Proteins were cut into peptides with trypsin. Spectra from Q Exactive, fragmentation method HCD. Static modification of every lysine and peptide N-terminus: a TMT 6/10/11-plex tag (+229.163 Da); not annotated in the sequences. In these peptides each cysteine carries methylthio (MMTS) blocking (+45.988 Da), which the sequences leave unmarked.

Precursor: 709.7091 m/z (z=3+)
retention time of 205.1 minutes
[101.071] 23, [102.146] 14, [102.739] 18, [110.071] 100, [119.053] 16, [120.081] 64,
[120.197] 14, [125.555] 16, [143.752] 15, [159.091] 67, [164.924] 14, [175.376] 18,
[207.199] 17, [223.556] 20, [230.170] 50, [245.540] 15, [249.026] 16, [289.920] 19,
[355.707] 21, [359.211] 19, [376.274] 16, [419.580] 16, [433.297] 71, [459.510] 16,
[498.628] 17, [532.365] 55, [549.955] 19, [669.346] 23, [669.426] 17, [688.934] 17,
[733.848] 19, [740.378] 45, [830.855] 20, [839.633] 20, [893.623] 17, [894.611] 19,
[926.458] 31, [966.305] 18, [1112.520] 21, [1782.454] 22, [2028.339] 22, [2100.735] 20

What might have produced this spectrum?
* EYFAWEGAFQHVGK	very strong, 99%

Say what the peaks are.
101.07 Imm-Q; 110.07 Imm-H; 120.08 Imm-F; 159.09 Imm-W; 230.17 intact tag; 359.21 b1; 376.27 y1; 433.30 y2; 532.37 y3; 669.35 b3; 669.43 y4; 740.38 b4; 926.46 b5; 1112.52 b7